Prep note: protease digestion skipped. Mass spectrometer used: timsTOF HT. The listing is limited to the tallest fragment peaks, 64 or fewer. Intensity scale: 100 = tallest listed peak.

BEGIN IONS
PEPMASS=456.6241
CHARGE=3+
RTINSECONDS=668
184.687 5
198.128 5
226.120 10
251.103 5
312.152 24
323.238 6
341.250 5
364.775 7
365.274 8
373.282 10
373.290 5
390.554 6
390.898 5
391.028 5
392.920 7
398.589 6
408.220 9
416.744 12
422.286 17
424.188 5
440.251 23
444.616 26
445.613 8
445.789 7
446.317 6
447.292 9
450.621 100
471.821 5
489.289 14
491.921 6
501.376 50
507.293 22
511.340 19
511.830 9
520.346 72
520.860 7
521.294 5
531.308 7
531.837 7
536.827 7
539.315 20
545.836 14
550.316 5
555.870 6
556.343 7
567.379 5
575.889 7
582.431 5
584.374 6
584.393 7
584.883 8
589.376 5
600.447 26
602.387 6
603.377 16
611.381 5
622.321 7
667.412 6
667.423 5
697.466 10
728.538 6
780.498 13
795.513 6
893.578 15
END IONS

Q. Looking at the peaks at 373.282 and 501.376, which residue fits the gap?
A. Measured gap 128.094 versus residue mass 128.095: a match to lysine (K).

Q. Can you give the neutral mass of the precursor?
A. First m/z − 1.00728, then × 3: 1366.850 Da.

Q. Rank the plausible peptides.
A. EAKPVDKVKLIK
Assignment confidence: 99%

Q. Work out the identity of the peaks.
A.
precursor-H2O^3+: 450.62
y9^2+: 520.35
y4: 501.38
y5: 600.45
b3-NH3: 312.15
int KPVD: 440.25
b5-H2O: 507.29
int PVDKV: 539.32
y9-H2O^2+: 511.34
y7^2+: 422.29
b9-H2O^2+: 489.29
b10-H2O^2+: 545.84
y3: 373.28
b4-H2O: 408.22
y9-NH3^2+: 511.83
y6^2+: 364.78
y10^2+: 584.39
b6-H2O: 622.32
y6: 728.54
int PVDKVK: 667.41
y8^2+: 471.82
b11^2+: 611.38